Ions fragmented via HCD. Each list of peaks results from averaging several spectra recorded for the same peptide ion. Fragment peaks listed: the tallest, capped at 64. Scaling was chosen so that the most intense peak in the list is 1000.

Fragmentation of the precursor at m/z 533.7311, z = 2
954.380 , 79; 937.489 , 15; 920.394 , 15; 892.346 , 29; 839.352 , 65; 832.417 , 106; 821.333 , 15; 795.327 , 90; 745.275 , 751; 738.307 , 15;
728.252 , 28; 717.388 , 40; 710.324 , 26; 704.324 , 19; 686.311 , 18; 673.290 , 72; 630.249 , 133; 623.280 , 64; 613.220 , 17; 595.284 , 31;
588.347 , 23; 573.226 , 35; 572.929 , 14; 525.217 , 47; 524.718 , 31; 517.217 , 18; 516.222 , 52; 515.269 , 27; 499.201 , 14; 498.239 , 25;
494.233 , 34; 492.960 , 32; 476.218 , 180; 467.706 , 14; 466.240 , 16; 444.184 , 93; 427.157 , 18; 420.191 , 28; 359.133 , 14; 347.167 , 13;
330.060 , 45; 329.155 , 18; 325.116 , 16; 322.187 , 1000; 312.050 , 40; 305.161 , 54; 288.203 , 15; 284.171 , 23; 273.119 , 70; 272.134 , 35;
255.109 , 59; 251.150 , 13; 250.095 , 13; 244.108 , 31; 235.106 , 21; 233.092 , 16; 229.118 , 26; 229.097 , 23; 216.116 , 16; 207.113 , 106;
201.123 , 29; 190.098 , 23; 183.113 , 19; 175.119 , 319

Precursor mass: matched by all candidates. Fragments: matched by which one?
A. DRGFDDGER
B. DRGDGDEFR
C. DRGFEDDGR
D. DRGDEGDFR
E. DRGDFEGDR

Option D: DRGDEGDFR. Ion types: b and y; matched: 7 for A, 11 for B, 8 for C, 14 for D and 10 for E.

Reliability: near certain, 99%
Peak assignments: y2 (322.187), b7 (745.275), y1 (175.119), y8^2 (476.218), b6 (630.249), b4 (444.184), y7 (795.327), y5 (623.280), b2-NH3 (255.109), y2-NH3 (305.161), precursor-NH3^2 (525.217), b2 (272.134), b5 (573.226), y4 (494.233), b8 (892.346), y3-NH3 (420.191), b7-NH3 (728.252), b3 (329.155), b4-NH3 (427.157), b6-NH3 (613.220), y6 (738.307), y8-NH3^2 (467.706)